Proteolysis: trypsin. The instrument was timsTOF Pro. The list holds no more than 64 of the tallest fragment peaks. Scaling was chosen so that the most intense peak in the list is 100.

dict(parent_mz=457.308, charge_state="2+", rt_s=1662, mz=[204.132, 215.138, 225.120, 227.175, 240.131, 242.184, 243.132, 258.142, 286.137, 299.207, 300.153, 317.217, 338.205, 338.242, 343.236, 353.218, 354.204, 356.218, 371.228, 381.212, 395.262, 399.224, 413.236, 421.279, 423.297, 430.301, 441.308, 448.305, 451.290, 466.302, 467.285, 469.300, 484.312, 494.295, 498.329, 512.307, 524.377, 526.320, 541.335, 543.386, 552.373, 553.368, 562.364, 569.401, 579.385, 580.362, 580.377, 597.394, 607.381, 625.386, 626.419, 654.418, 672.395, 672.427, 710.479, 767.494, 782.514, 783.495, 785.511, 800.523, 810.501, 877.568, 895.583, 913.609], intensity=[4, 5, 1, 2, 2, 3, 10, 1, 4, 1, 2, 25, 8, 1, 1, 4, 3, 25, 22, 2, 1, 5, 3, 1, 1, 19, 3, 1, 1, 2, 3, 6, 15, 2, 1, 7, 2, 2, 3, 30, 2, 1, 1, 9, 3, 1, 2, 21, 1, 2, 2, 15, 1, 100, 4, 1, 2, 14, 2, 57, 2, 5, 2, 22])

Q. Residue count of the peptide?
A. The peptide has 8 residues.

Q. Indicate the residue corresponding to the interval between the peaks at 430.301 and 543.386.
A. The two peaks differ by 113.085; this matches leucine or isoleucine (L/I), residue mass 113.084.

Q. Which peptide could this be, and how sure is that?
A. {"LKELLIGK": "99%"}

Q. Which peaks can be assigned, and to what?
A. y(2) = 204.132, internal-EL-CO = 215.138, internal-LL = 227.175, b(2) = 242.184, internal-EL = 243.132, internal-KE = 258.142, y(3)-H2O = 299.207, y(3) = 317.217, internal-ELL-H2O = 338.205, a(3) = 343.236, b(3)-H2O = 353.218, b(3)-NH3 = 354.204, internal-ELL = 356.218, b(3) = 371.228, y(4) = 430.301, prec-H2O^2 = 448.305, b(4)-H2O = 466.302, b(4)-NH3 = 467.285, internal-ELLI = 469.300, b(4) = 484.312, y(5) = 543.386, a(5) = 569.401, b(5)-H2O = 579.385, b(5) = 597.394, y(6)-H2O = 654.418, y(6) = 672.427, b(6) = 710.479, b(7) = 767.494, y(7)-H2O = 782.514, y(7)-NH3 = 783.495, y(7) = 800.523, prec = 913.609

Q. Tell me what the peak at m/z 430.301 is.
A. The ion observed at m/z 430.301 is y(4). It represents the last 4 residues (LIGK), charge 1+.

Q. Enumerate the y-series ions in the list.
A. y2, y3, y4, y5, y6 and y7.